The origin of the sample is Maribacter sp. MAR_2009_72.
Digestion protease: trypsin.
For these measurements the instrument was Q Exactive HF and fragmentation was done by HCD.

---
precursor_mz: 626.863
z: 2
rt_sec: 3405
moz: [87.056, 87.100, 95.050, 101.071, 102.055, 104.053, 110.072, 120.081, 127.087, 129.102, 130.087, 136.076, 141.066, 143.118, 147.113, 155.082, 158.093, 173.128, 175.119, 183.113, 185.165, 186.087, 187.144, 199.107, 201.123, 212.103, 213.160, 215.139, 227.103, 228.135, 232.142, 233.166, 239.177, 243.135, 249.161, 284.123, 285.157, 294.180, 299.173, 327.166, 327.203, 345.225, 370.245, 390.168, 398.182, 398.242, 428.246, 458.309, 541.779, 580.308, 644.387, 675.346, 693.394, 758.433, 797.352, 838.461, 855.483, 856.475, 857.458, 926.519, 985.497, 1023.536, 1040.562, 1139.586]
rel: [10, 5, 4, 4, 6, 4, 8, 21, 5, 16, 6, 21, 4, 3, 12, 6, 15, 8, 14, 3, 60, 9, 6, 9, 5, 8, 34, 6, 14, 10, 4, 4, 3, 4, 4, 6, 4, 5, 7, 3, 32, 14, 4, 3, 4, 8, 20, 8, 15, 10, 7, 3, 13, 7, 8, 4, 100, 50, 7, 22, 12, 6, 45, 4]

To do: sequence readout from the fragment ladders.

A precursor at m/z 626.863 with charge 2+ means a neutral mass of 1251.711 Da.

We read the y series from the C-terminus, starting from water plus a proton (19.018):
y1 175.119: +156.101 = R
y3 345.225: +170.106 = a gap that may be A + V, or G + L/I (this step gives no order)
y4 458.309: +113.084 = L/I
y5 644.387: +186.078 = W
y6 758.433: +114.046 = N
y7 855.483: +97.050 = P
y8 926.519: +71.036 = A
y9 1040.562: +114.043 = N
From the final y ion to the full peptide (MH+): 212.16 = a gap that may be L/I + V (this step gives no order)

Reading from the N-terminal end, the b series starts at a proton (1.007):
b2 213.160: +212.153 = a gap that may be L/I + V (this step gives no order)
b3 327.203: +114.043 = N
b4 398.242: +71.039 = A

Together the steps give (212.153 Da)NAPNWL(170.106 Da)R, with each open stretch written as its mass. Any L could be I.

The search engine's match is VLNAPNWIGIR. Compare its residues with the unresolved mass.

The gap of 212.153 is VL, calculated 212.152.
The gap of 170.106 is GI, calculated 170.106.
Its calculated mass is 1251.709 Da, and the precursor gives 1251.711.

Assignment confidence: confident
Fragment ions: 175.119 y1 | 345.225 y3 | 458.309 y4 | 644.387 y5 | 758.433 y6 | 855.483 y7 | 428.246 y7 2+ | 926.519 y8 | 1040.562 y9 | 213.160 b2 | 327.203 b3 | 398.242 b4 | 158.093 y1-NH3 | 838.461 y7-NH3 | 1023.536 y9-NH3 | 185.165 a2 | 370.245 a4 | 186.087 internal-NA | 212.103 internal-PN | 228.135 internal-LN | 299.173 internal-LNA | 398.182 internal-PNW | 87.056 immonium N